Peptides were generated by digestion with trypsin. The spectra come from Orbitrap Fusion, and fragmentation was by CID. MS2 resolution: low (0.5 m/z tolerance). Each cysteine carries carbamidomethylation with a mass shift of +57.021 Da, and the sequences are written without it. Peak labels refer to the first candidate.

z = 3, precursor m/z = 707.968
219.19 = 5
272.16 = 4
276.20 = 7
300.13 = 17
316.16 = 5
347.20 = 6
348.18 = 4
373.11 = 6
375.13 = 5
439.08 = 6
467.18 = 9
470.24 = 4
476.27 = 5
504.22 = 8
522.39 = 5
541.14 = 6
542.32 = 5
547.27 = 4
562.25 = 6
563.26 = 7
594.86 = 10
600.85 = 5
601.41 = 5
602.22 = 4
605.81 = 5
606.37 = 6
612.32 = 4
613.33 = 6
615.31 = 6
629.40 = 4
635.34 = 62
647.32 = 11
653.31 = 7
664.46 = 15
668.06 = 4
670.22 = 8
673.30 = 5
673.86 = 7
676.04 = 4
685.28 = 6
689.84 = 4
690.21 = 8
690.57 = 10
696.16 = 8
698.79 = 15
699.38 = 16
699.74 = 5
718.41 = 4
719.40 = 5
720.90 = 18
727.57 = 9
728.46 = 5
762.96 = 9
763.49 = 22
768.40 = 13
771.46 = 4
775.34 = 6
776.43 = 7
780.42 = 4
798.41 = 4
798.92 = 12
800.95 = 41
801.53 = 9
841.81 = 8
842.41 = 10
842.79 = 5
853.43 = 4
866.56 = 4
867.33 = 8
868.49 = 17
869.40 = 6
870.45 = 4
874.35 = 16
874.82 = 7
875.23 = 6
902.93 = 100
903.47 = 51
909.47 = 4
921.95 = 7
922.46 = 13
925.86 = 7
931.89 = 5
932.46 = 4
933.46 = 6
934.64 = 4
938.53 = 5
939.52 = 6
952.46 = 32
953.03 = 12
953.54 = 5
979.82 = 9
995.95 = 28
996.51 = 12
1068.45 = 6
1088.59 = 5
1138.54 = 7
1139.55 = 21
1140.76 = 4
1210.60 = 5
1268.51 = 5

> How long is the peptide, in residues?
18 amino acid residues.

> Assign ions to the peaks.
635.34 y10^2+; 720.90 y12^2+ +GN; 800.95 y13^2+ +C; 874.35 y14^2+ +F; 902.93 y15^2+ +G; 952.46 y16^2+ +V; 995.95 y17^2+ +S; 664.46 y17^3+; 219.19 b2 +MS; 375.13 b4 +VG; 522.39 b5 +F; 853.43 b8 +CGN; 300.13 b3-18; 504.22 b5-18

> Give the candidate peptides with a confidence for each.
MSVGFCGNSTCMQEVMKR (0.99)

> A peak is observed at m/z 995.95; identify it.
m/z 995.95, ion y17^2+, the last 17 residues (SVGFCGNSTCMQEVMKR), charge 2+.

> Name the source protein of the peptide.
Tubulin beta chain (AB1Y20_011413, A0AB34ILT0), residues 363 to 380.

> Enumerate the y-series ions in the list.
y10, y12, y13, y14, y15, y16 and y17.

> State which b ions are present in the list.
b2, b4, b5 and b8.